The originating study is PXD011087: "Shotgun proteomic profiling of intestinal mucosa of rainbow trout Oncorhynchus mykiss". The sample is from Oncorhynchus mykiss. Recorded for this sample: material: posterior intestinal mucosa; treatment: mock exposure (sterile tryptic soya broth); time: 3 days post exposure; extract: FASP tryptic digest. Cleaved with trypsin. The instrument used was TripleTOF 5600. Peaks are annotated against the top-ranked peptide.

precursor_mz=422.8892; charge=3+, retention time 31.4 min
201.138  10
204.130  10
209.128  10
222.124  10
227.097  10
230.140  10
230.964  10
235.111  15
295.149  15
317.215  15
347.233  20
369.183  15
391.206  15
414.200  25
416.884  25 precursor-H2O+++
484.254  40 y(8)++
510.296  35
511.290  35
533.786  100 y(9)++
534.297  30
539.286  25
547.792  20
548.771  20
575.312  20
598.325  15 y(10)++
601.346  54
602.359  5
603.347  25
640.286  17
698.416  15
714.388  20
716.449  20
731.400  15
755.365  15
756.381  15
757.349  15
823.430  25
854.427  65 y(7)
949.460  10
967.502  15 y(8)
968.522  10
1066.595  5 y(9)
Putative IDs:
1. AEVISDKETFK: 85%
2. other: 15%
Mods: none
Elemental formula: C56H91N13O20
Precursor error: -3.6 ppm
Bonds covered: 4 of 10
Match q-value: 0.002